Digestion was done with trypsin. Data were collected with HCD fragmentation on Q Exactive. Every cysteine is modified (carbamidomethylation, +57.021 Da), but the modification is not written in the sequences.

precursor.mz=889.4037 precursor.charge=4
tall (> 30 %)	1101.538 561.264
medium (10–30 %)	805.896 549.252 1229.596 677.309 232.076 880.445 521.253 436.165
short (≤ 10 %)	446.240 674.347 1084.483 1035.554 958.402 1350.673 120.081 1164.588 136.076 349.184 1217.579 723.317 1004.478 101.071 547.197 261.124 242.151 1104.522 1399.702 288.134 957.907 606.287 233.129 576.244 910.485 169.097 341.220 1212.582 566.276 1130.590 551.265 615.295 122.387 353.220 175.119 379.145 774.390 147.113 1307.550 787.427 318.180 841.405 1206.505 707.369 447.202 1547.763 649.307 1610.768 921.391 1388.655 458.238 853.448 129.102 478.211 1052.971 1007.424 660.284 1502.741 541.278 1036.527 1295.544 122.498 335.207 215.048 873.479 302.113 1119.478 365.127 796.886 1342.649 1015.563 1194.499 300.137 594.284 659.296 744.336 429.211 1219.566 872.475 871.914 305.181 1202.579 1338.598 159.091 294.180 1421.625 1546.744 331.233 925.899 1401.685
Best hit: FPPLGGGGGIGYEANPGVGQAAMSGSMM[+15.9949]GSDMRPER
Posterior probability: 0.15
Other candidates: FPPLGGGGGIGYEANPGVGQAAM[+15.9949]SGSMMGSDMRPER, probability 0.15; FPPLGGGGGIGYEANPGVGQAAMSGSM[+15.9949]MGSDMRPER, probability 0.15; FPPLGGGGGIGYEANPGVGQAAMSGSMMGSDM[+15.9949]RPER, probability 0.10
Localization is not certain.
Annotation for the leading candidate:
y1 175.119
y18++ 957.907
y19++ 1007.424
y21++ 1084.483
y21+++ 723.317
b10 853.448
b11 910.485
b13 1202.579
y18-CH4SO++ 925.899
imm(Q) 101.071
imm(F) 120.081
imm(Y) 136.076
y18++ M+1 958.402